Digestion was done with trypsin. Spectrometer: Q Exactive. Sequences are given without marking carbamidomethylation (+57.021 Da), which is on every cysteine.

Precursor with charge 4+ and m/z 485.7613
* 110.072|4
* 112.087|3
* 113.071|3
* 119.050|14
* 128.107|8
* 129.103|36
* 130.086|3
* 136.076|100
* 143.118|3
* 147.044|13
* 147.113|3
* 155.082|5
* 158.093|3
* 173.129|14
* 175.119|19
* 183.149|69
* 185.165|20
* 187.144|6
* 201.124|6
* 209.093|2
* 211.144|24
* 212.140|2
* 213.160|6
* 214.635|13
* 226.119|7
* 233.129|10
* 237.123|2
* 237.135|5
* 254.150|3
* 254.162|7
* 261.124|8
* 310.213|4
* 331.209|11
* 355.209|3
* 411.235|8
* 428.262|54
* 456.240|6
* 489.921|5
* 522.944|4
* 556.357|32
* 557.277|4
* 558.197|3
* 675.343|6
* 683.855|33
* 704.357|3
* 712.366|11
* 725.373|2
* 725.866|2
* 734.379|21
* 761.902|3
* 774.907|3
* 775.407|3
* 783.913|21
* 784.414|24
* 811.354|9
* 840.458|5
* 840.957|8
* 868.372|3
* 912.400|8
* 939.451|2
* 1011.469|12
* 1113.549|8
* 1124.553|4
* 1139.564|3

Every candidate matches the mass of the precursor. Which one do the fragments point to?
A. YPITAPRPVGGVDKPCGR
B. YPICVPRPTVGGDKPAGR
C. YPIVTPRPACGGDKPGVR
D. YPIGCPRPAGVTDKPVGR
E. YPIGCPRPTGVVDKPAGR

Chosen: C (YPIVTPRPACGGDKPGVR).

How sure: 99%
Interpreted peaks: Imm-Y 136.076 | int(PI-CO) 183.149 | y4 428.262 | y13(2+) 683.855 | y5 556.357 | y15(2+)+i 784.414 | int(PI) 211.144 | y15(2+) 783.913 | y14(2+) 734.379 | int(IV-CO) 185.165 | y1 175.119 | int(VT-CO) 173.129 | y4(2+) 214.635 | y3 331.209 | a2 233.129 | y4-NH3 411.235 | y11 1113.549 | b2 261.124 | y16(2+)+i 840.957 | int(PR) 254.162 | int(IV) 213.160 | int(VT) 201.124 | y13(3+) 456.240 | y13-NH3(2+) 675.343 | y14(3+) 489.921 | int(PG) 155.082 | y16(2+) 840.458 | y15(3+) 522.944 | y11(2+) 557.277 | int(PIV) 310.213 | y15-NH3(2+) 775.407 | int(PACGGD) 558.197 | int(PGV) 254.150 | y15-H2O(2+) 774.907 | y1-NH3 158.093 | Imm-R-NH3 112.087 | int(TPR) 355.209 | y14-NH3(2+) 725.866 | y14-H2O(2+) 725.373